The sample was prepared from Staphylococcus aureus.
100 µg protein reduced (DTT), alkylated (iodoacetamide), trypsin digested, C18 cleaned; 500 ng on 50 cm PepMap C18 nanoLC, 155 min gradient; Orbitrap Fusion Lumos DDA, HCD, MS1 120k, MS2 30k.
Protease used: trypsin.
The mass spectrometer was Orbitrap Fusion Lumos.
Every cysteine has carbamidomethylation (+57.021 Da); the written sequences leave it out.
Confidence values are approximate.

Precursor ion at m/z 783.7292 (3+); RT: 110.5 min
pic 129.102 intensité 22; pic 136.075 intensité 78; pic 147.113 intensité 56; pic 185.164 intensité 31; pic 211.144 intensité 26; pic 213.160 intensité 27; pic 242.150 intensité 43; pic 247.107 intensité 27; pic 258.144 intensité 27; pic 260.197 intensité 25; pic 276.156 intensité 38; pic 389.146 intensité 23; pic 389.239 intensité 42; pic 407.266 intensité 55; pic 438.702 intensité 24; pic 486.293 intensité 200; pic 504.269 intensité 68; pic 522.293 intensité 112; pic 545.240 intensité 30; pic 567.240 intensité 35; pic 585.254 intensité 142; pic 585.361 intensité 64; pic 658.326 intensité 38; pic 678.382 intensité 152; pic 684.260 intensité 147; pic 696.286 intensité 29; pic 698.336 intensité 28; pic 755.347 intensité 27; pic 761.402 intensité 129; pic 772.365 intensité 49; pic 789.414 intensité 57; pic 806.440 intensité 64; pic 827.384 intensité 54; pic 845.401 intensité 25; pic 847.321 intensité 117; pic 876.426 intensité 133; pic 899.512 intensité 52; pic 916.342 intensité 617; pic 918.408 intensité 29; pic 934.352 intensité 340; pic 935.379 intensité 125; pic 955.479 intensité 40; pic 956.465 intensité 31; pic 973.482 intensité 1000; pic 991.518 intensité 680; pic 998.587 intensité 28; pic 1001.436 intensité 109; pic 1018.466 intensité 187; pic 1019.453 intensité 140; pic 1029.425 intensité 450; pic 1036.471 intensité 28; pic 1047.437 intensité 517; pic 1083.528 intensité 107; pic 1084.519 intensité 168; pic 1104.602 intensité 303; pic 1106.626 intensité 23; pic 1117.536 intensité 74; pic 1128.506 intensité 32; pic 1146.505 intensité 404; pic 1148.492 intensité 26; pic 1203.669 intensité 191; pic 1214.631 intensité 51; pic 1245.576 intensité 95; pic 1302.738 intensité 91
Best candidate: HQDSSEYSIVVLGQQGVDFLK - 0.99
PTMs: none | Calculated mass: 2348.1648 Da | Precursor mass error: +0.4 ppm | Intensity explained: 57% | Bond coverage: 13 of 20 | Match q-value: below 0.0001 | Observed mass: 2348.166 Da
Peak labels: y_1 at 147.113; y_2 at 260.197; y_3 at 407.266; y_4 at 522.293; y_6 at 678.382; y_7 at 806.440; y_9 at 991.518; y_10 at 1104.602; y_11 at 1203.669; y_12 at 1302.738; b_6 at 684.260; b_7 at 847.321; b_8 at 934.352; b_9 at 1047.437; b_10 at 1146.505; b_11 at 1245.576; b_14++ at 772.365; y_1-H2O at 129.102; y_7-NH3 at 789.414; b_8-H2O at 916.342; b_9-H2O at 1029.425; int IV-CO at 185.164; int IV at 213.160; immonium Y at 136.075